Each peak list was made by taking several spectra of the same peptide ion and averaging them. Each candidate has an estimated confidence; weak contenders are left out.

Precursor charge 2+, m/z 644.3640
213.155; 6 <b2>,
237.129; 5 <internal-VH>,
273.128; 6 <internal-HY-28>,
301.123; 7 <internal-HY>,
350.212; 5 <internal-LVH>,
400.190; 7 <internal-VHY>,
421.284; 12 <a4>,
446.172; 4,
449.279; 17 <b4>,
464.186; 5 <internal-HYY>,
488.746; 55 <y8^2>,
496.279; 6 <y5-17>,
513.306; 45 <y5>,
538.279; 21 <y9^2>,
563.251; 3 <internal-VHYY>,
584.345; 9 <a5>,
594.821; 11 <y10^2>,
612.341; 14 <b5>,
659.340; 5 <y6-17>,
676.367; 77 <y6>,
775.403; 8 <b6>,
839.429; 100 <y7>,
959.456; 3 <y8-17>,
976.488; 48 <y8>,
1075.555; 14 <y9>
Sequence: VLVHYYPLAGR - very strong
Mods: none; Matched intensity: 99%; Order not shown by the fragments: P7-R11

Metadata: The sample analysed here came from Zea mays. Spectra were acquired by CID fragmentation.